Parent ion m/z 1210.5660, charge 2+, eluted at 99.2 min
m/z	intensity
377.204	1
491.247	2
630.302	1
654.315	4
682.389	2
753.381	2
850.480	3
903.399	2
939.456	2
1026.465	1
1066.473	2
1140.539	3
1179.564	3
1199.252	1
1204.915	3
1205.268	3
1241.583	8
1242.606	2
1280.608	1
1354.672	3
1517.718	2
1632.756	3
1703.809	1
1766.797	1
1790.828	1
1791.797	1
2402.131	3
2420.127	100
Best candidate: LDLSGGSSADYITNSWVYNTEK - 99%
Order not shown by the fragments: L1-S7, N14-S15, T20-K22
Fragment annotation: y3 at 377.204 | y4 at 491.247 | b7 at 630.302 | y5 at 654.315 | y6 at 753.381 | b10 at 903.399 | y7 at 939.456 | b11 at 1066.473 | y9 at 1140.539 | b12 at 1179.564 | y10 at 1241.583 | b13 at 1280.608 | y11 at 1354.672 | y12 at 1517.718 | y13 at 1632.756 | y14 at 1703.809 | b17 at 1766.797 | y15 at 1790.828 | prec at 2420.127

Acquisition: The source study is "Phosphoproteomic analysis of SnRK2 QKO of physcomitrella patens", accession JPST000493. Proteolysis: trypsin. Acquired on TripleTOF 5600.